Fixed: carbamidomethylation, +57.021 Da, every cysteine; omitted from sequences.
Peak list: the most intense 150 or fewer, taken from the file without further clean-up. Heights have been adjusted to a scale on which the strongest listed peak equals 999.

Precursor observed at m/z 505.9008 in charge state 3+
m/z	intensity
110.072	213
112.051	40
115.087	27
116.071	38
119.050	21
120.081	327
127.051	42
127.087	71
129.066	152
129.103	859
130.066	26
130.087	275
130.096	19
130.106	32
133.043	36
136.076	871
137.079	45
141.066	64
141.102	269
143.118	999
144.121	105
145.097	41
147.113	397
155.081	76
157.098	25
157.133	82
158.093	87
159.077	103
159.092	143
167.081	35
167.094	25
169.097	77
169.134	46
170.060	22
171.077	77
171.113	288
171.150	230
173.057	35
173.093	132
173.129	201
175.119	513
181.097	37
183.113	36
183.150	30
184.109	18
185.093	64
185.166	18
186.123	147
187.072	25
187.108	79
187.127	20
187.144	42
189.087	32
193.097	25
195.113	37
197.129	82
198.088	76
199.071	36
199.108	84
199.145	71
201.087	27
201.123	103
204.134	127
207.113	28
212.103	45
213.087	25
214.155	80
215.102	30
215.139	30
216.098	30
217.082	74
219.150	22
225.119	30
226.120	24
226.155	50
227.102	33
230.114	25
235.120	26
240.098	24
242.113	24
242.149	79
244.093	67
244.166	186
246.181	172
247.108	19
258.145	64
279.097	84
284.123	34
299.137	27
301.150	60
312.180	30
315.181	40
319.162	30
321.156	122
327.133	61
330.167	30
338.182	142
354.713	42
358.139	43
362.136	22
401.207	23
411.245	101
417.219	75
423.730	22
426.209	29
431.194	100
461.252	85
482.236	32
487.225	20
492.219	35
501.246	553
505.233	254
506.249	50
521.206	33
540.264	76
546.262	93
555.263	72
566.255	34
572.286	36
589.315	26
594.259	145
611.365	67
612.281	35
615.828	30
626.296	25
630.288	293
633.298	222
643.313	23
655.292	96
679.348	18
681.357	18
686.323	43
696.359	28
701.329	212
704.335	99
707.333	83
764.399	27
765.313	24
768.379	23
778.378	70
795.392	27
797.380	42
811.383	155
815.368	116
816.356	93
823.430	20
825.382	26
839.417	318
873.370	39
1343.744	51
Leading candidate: KWEQAGDAEYYR
Est. probability: 0.99
Could also be: n/a
Modified residues: none
Chemical formula: C68H94N18O22
Share of listed intensity explained: 24%
Backbone bonds with an ion: 9 of 11
Observed mass: 1514.681 Da
Residues whose order the peaks leave open: K1-W2, E3-Q4
Matched peaks:
- imm Y, 136.076
- imm Y isotope, 137.079
- b(2)^2+, 158.093
- imm W, 159.092
- y(1), 175.119
- int. AGD, 244.093
- b(2), 315.181
- y(2)-17, 321.156
- y(2), 338.182
- b(3)-18, 426.209
- y(3), 501.246
- b(4)-17, 555.263
- b(4), 572.286
- y(4)-18, 612.281
- b(5)-17, 626.296
- y(4), 630.288
- b(5), 643.313
- y(5), 701.329
- b(7), 815.368
- y(6), 816.356
- y(7), 873.370

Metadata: The sample under study is from Mus musculus. Sample conditions: strain: NOD; material: pancreatic islets. The proteins had been digested by trypsin. Acquired on timsTOF. Fragment m/z values are singly charged equivalents where a charge could be assigned, and as recorded otherwise.